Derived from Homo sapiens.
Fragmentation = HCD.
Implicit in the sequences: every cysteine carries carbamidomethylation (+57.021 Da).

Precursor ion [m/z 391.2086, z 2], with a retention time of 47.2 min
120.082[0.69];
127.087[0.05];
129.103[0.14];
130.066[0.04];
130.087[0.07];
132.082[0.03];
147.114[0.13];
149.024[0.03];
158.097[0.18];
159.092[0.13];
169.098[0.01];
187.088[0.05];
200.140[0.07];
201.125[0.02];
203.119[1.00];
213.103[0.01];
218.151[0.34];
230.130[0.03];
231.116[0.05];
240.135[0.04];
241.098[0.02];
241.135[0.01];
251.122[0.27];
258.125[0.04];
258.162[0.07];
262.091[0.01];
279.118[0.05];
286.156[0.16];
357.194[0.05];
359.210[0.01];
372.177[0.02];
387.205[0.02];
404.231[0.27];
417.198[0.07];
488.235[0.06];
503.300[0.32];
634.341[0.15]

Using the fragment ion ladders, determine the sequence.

Converting the precursor at m/z 391.2086 (2+) to neutral mass gives 780.403 Da.

y series, reading in from the C-terminus, initial value water plus a proton (19.018):
y1 147.114: +128.096 = K
y2 218.151: +71.037 = A
y3 404.231: +186.080 = W
y4 503.300: +99.069 = V
y5 634.341: +131.041 = M
Gap from the last y ion to MH+: 147.07 = F

Assigned peptide FMVWAK, theoretical mass 780.399 Da.

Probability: 99%
Fragment matches:
mz,ion
120.082,Imm-F
129.103,y1-18
130.087,y1-17
147.114,y1
159.092,Imm-W
200.140,y2-18
201.125,y2-17
218.151,y2
230.130,internal WA-28
231.116,internal MV
251.122,a2
258.125,internal WA
258.162,internal VW-28
279.118,b2
286.156,internal VW
357.194,internal VWA
387.205,y3-17
404.231,y3
417.198,internal MVW
488.235,internal MVWA
503.300,y4
634.341,y5